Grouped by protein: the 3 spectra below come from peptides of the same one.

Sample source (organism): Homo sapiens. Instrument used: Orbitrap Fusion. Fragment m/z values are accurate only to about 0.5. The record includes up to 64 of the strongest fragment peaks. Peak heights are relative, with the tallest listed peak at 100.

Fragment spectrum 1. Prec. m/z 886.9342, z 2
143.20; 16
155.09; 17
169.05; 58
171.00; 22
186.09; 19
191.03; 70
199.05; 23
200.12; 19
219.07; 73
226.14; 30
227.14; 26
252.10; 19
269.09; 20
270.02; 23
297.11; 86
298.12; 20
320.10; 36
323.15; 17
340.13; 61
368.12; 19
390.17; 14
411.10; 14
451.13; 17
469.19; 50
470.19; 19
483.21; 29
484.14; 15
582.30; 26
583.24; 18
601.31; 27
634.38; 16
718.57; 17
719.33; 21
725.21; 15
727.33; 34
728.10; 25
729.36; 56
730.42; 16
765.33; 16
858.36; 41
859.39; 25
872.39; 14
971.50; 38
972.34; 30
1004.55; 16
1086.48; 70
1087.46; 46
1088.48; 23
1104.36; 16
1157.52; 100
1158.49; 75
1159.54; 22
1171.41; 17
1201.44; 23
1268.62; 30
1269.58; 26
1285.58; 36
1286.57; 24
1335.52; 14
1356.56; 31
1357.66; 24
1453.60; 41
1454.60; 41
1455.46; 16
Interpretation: SMTPAQADLEFLENAK[Label:13C(6)15N(2)]
Confidence in the match: 0.99
Peak labels:
143.20; 16 "?"
155.09; 17 "y(1)"
169.05; 58 "?"
171.00; 22 "?"
186.09; 19 "?"
191.03; 70 "a(2)"
199.05; 23 "?"
200.12; 19 "?"
219.07; 73 "b(2)"
226.14; 30 "y(2)"
227.14; 26 "?"
252.10; 19 "?"
269.09; 20 "?"
270.02; 23 "?"
297.11; 86 "?"
298.12; 20 "?"
320.10; 36 "b(3)"
323.15; 17 "y(3)-17"
340.13; 61 "y(3)"
368.12; 19 "?"
390.17; 14 "?"
411.10; 14 "?"
451.13; 17 "y(4)-18"
469.19; 50 "y(4)"
470.19; 19 "?"
483.21; 29 "?"
484.14; 15 "?"
582.30; 26 "y(5)"
583.24; 18 "?"
601.31; 27 "?"
634.38; 16 "y(11)-18^2"
718.57; 17 "?"
719.33; 21 "?"
725.21; 15 "?"
727.33; 34 "y(13)^2"
728.10; 25 "?"
729.36; 56 "y(6)"
730.42; 16 "y(6)+i"
765.33; 16 "?"
858.36; 41 "y(7)"
859.39; 25 "y(7)+i"
872.39; 14 "?"
971.50; 38 "y(8)"
972.34; 30 "y(8)+i"
1004.55; 16 "?"
1086.48; 70 "y(9)"
1087.46; 46 "y(9)+i"
1088.48; 23 "?"
1104.36; 16 "?"
1157.52; 100 "y(10)"
1158.49; 75 "y(10)+i"
1159.54; 22 "?"
1171.41; 17 "?"
1201.44; 23 "?"
1268.62; 30 "?"
1269.58; 26 "?"
1285.58; 36 "y(11)"
1286.57; 24 "?"
1335.52; 14 "?"
1356.56; 31 "y(12)"
1357.66; 24 "y(12)+i"
1453.60; 41 "y(13)"
1454.60; 41 "y(13)+i"
1455.46; 16 "?"

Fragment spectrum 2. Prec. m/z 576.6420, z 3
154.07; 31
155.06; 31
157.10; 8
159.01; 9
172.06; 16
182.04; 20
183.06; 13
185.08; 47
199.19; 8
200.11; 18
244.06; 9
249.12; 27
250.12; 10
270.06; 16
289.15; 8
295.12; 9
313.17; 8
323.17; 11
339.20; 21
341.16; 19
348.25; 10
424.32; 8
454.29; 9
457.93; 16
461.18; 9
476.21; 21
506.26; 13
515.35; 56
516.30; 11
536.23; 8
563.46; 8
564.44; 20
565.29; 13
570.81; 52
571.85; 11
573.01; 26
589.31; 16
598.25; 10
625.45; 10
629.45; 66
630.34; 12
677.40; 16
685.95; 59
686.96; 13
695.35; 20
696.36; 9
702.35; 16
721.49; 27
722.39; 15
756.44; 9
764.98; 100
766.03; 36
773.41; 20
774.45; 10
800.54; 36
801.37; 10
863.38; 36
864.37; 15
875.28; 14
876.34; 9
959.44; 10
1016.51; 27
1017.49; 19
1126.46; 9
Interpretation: QASALIDR[Label:13C(6)15N(4)]PAPHFER[Label:13C(6)15N(4)]
Confidence in the match: 0.99
Peak labels:
154.07; 31 "?"
155.06; 31 "?"
157.10; 8 "?"
159.01; 9 "?"
172.06; 16 "a(2)"
182.04; 20 "b(2)-18"
183.06; 13 "?"
185.08; 47 "y(1)"
199.19; 8 "?"
200.11; 18 "b(2)"
244.06; 9 "?"
249.12; 27 "?"
250.12; 10 "?"
270.06; 16 "b(3)-17"
289.15; 8 "?"
295.12; 9 "?"
313.17; 8 "?"
323.17; 11 "?"
339.20; 21 "?"
341.16; 19 "b(7)-18^2 or b(4)-17"
348.25; 10 "y(5)^2"
424.32; 8 "b(8)-18^2"
454.29; 9 "?"
457.93; 16 "?"
461.18; 9 "y(3)"
476.21; 21 "?"
506.26; 13 "?"
515.35; 56 "y(8)^2"
516.30; 11 "?"
536.23; 8 "?"
563.46; 8 "?"
564.44; 20 "?"
565.29; 13 "?"
570.81; 52 "prec-18^3"
571.85; 11 "?"
573.01; 26 "y(9)^2"
589.31; 16 "?"
598.25; 10 "y(4)"
625.45; 10 "b(12)-18^2"
629.45; 66 "y(10)^2"
630.34; 12 "?"
677.40; 16 "?"
685.95; 59 "y(11)^2"
686.96; 13 "?"
695.35; 20 "y(5)"
696.36; 9 "y(5)+i"
702.35; 16 "?"
721.49; 27 "y(12)^2"
722.39; 15 "?"
756.44; 9 "?"
764.98; 100 "y(13)^2"
766.03; 36 "?"
773.41; 20 "?"
774.45; 10 "?"
800.54; 36 "y(14)^2"
801.37; 10 "?"
863.38; 36 "y(7)"
864.37; 15 "y(7)+i"
875.28; 14 "?"
876.34; 9 "?"
959.44; 10 "?"
1016.51; 27 "?"
1017.49; 19 "?"
1126.46; 9 "?"

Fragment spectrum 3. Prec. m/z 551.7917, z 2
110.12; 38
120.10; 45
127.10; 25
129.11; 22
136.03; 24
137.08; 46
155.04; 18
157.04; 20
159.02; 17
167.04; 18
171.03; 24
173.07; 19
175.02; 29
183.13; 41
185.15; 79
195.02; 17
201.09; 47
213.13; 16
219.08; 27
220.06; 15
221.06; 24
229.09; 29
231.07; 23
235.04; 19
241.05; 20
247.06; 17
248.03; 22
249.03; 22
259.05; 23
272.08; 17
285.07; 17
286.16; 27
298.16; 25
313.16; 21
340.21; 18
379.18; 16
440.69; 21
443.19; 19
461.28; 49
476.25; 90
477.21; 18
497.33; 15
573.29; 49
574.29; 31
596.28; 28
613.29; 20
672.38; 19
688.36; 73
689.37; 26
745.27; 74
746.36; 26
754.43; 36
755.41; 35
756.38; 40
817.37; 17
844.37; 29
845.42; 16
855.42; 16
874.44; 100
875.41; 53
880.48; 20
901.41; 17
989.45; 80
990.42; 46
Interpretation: LDGENIYIR[Label:13C(6)15N(4)]
Confidence in the match: 0.99
Peak labels:
110.12; 38 "?"
120.10; 45 "?"
127.10; 25 "?"
129.11; 22 "?"
136.03; 24 "Y immonium"
137.08; 46 "?"
155.04; 18 "?"
157.04; 20 "?"
159.02; 17 "?"
167.04; 18 "y(1)-18"
171.03; 24 "?"
173.07; 19 "?"
175.02; 29 "?"
183.13; 41 "?"
185.15; 79 "y(1)"
195.02; 17 "?"
201.09; 47 "a(2)"
213.13; 16 "?"
219.08; 27 "?"
220.06; 15 "?"
221.06; 24 "?"
229.09; 29 "b(2)"
231.07; 23 "?"
235.04; 19 "?"
241.05; 20 "?"
247.06; 17 "?"
248.03; 22 "?"
249.03; 22 "?"
259.05; 23 "?"
272.08; 17 "?"
285.07; 17 "?"
286.16; 27 "b(3)"
298.16; 25 "y(2)"
313.16; 21 "?"
340.21; 18 "?"
379.18; 16 "?"
440.69; 21 "?"
443.19; 19 "y(3)-18"
461.28; 49 "y(3)"
476.25; 90 "?"
477.21; 18 "?"
497.33; 15 "?"
573.29; 49 "?"
574.29; 31 "y(4)"
596.28; 28 "?"
613.29; 20 "?"
672.38; 19 "?"
688.36; 73 "y(5)"
689.37; 26 "y(5)+i"
745.27; 74 "?"
746.36; 26 "?"
754.43; 36 "?"
755.41; 35 "?"
756.38; 40 "?"
817.37; 17 "y(6)"
844.37; 29 "?"
845.42; 16 "?"
855.42; 16 "?"
874.44; 100 "y(7)"
875.41; 53 "y(7)+i"
880.48; 20 "?"
901.41; 17 "b(8)-17"
989.45; 80 "y(8)"
990.42; 46 "y(8)+i"

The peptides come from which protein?
Protein 4.1 (EPB41, P11171).

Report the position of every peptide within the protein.
SMTPAQADLEFLENAK (376-391), QASALIDRPAPHFER (519-533), LDGENIYIR (654-662).

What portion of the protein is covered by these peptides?
Residues covered: 40; residues in the protein: 864; coverage: 5%.